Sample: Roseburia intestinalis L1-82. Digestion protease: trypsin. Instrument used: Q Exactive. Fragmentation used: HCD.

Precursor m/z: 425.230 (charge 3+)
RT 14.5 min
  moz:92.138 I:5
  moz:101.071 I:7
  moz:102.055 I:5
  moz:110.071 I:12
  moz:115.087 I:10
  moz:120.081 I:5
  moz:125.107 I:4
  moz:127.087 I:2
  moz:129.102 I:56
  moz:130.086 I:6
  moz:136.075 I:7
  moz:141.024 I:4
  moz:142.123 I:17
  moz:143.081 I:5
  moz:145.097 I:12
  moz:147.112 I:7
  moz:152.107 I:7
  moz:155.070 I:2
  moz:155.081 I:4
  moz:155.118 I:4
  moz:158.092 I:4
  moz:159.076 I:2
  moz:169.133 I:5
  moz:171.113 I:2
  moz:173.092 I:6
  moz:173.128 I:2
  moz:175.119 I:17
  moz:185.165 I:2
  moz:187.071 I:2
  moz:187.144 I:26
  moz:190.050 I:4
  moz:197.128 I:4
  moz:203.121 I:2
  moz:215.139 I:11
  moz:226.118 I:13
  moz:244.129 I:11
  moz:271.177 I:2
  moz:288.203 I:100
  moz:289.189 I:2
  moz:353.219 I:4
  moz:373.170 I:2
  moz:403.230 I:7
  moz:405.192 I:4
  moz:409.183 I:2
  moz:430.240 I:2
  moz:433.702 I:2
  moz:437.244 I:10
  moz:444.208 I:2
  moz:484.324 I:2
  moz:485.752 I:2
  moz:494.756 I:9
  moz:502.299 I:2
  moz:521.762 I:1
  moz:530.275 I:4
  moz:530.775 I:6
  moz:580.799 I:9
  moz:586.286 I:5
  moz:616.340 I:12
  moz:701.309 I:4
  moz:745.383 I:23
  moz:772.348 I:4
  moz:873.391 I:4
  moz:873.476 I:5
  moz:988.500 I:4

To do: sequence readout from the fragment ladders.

The uncharged mass of the precursor at m/z 425.230 (3+) is 1272.668 Da.

y ladder from the C-terminus, baseline water + proton = 19.018:
y1 175.119: +156.101 = R
y2 288.203: +113.084 = L/I
y3 403.230: +115.027 = D
y4 502.299: +99.069 = V
y5 616.340: +114.041 = N
y6 745.383: +129.043 = E
y7 873.476: +128.093 = K
y8 988.500: +115.024 = D
Spacing between the final y ion and MH+: 285.18 = a gap of unknown composition

That gives [285.18 Da]DKENVDLR; these steps do not settle the rest. Leu and Ile weigh the same, so both are written L.

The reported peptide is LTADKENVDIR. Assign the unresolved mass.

Gap 285.18 -> LTA (285.169)
Total: 1272.667 Da calculated, 1272.668 Da from the precursor.

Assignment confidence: very high
Identified fragments:
102.055 → imm. E
145.097 → int(TA-CO)
155.081 → int(TA-H2O)
158.092 → y1-NH3+
159.076 → int(AD-CO)
173.092 → int(TA)
175.119 → y1+
187.071 → int(AD)
187.144 → a2+
197.128 → b2-H2O+
215.139 → b2+
244.129 → int(DK)
271.177 → y2-NH3+
288.203 → y2+
373.170 → int(DKE)
403.230 → y3+
437.244 → y7++
444.208 → int(ADKE)
485.752 → y8-H2O++
494.756 → y8++
502.299 → y4+
521.762 → y9-NH3++
530.275 → y9++
580.799 → y10++
616.340 → y5+
745.383 → y6+
873.476 → y7+
988.500 → y8+